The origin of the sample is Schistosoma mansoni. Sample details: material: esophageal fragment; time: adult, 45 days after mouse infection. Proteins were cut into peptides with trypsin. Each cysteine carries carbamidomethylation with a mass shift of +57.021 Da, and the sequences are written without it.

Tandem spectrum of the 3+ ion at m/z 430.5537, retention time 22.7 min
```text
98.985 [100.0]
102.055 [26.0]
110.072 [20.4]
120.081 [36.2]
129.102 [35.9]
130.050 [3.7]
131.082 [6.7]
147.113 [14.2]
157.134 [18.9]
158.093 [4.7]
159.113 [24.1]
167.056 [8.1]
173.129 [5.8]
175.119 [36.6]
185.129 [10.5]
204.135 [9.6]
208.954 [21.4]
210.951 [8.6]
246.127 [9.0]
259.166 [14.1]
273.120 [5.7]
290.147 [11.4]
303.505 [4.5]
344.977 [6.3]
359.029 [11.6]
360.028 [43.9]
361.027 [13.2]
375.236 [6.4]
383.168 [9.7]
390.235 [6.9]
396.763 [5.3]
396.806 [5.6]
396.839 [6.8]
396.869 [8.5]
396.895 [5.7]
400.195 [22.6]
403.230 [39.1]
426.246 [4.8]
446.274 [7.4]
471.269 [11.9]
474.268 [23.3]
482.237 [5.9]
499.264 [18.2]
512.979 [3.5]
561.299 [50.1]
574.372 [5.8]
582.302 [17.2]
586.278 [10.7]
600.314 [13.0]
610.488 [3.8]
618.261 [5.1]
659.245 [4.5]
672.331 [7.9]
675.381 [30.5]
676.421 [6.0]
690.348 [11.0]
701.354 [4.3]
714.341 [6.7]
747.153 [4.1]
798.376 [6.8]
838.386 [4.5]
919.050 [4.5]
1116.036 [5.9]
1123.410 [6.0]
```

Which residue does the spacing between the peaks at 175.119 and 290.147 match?
Gap: 115.028 | Match: aspartate (D) | Residue mass: 115.027

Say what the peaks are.
y1 (175.119) | y2 (290.147) | y3 (403.230) | y4 (474.268) | y5 (561.299) | y6 (690.348) | b3 (400.195) | b4 (499.264) | b5 (600.314) | y1-NH3 (158.093) | y2-NH3 (273.120) | y6-H2O (672.331) | b3-NH3 (383.168) | b4-NH3 (482.237) | b5-H2O (582.302) | b7-H2O (798.376) | a4 (471.269) | Imm-E (102.055)

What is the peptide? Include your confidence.
1) QRDVTESAIDR, probability 0.99

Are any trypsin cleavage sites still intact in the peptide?
Cleavage did not occur after R2; the total is 1.

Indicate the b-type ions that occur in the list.
b3, b4 and b5.

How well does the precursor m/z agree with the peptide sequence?
m/z (calc) = 430.5530; error = +1.6 ppm.

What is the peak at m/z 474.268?
m/z 474.268 is assigned as y4, that is, the last 4 residues (AIDR), charge 1+.